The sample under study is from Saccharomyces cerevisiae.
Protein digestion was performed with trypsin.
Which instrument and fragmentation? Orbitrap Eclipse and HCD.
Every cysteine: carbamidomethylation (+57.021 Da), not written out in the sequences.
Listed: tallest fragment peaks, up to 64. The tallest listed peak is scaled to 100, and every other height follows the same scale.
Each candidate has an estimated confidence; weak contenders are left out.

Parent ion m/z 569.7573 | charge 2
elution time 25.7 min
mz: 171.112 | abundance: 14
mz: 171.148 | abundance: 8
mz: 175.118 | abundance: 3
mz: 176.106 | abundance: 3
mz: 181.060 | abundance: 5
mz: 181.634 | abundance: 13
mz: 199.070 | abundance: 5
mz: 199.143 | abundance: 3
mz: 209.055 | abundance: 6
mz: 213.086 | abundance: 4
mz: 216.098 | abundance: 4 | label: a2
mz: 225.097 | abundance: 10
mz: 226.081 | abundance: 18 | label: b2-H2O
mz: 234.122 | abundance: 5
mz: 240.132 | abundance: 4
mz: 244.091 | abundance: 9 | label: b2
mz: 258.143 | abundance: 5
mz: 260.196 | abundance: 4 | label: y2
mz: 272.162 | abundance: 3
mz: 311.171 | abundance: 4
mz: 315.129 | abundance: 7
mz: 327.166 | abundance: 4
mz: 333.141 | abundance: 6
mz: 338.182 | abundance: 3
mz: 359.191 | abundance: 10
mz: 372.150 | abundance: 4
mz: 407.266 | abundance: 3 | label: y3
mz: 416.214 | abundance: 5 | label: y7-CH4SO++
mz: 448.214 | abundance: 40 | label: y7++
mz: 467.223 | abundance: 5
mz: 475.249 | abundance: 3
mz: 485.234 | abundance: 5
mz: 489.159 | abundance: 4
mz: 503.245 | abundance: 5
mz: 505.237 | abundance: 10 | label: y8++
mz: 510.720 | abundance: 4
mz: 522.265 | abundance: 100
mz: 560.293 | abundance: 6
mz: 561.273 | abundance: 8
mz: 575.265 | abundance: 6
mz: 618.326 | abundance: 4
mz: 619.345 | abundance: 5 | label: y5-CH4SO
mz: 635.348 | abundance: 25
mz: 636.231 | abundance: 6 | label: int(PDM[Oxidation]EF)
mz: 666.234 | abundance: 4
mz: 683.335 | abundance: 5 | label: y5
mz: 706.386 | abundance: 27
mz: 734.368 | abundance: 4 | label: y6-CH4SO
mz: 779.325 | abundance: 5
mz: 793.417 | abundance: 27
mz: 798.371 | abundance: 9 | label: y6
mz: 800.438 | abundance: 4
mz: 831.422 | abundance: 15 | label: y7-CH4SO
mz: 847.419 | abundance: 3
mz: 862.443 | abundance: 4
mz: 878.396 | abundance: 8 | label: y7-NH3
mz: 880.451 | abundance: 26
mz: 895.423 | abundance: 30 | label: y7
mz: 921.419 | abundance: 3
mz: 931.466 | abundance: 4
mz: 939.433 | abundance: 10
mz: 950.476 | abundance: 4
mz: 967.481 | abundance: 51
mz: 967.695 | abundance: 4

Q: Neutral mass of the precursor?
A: The m/z less the proton mass (1.00728), all multiplied by 2, is 1137.500 Da.

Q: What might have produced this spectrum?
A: ENPDM[Oxidation]EFLK - 0.99